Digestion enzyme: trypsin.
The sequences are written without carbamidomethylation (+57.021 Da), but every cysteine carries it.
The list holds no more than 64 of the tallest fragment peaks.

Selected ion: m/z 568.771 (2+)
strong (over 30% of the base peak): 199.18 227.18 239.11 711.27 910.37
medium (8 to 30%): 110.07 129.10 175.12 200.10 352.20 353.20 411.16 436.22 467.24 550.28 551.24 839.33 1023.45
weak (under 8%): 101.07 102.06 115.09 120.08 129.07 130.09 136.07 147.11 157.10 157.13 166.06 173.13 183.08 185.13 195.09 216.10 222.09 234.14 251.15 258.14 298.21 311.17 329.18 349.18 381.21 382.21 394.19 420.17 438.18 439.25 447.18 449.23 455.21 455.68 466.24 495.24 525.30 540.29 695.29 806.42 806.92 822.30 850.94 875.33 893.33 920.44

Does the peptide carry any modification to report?
No modifications to list.

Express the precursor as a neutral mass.
From (m/z − 1.00728) × 2 we get 1135.527 Da.

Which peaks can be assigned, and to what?
y8 = 910.37 | a2 = 199.18 | y6 = 711.27 | b2 = 227.18 | y7 = 839.33 | y9 = 1023.45 | y4 = 436.22 | y5 = 551.24 | int(AQ) = 200.10 | y1 = 175.12 | y7-H2O(2+) = 411.16 | y7-NH3 = 822.30 | y7(2+) = 420.17 | b3 = 298.21 | imm Q = 101.07 | y8-NH3(2+) = 447.18 | y8-NH3 = 893.33 | y3 = 349.18 | int(LA) = 185.13 | y8(2+) = 455.68 | int(LA-CO) = 157.13

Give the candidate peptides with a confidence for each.
* ILAQCDSSSR	99%

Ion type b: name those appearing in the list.
b2 and b3.